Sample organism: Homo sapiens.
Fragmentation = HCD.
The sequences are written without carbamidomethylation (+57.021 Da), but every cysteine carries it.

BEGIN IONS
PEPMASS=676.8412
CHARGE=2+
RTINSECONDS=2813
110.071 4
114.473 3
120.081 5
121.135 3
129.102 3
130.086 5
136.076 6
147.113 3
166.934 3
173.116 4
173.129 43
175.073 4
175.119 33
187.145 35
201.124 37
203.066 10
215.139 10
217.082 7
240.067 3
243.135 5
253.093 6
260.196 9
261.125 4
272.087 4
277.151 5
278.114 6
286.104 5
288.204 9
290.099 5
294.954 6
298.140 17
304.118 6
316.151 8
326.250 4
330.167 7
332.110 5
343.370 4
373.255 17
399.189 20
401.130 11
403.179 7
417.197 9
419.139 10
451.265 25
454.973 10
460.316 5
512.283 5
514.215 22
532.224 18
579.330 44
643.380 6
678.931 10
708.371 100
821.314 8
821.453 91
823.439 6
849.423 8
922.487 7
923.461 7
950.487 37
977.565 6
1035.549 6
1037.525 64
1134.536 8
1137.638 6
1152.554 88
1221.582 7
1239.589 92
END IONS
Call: ISDSEIEQYLR
Confidence: 99%
Modified residues: none
Elemental formula: C58H93N15O22
Calculated mass: 1351.6620 Da
Error: +4.3 ppm
From protein: Transcription factor IIIB 50 kDa subunit (BRF2, Q9HAW0)
Taxon: Homo sapiens
Observed mass: 1351.668 Da
Order taken from the database: none
Annotation: 175.12 [y1], 288.20 [y2], 451.27 [y3], 579.33 [y4], 708.37 [y5], 821.45 [y6], 950.49 [y7], 1037.53 [y8], 1152.55 [y9], 1239.59 [y10], 201.12 [b2], 316.15 [b3], 403.18 [b4], 532.22 [b5], 1134.54 [y9-H2O], 1221.58 [y10-H2O], 298.14 [b3-H2O], 514.22 [b5-H2O], 173.13 [a2], 175.07 [int SD-CO], 203.07 [int SD], 215.14 [int EI-CO], 217.08 [int SE], 243.14 [int EI], 272.09 [int SDS-H2O], 290.10 [int SDS], 330.17 [int SEI], 332.11 [int DSE], 419.14 [int SDSE], 136.08 [imm. Y]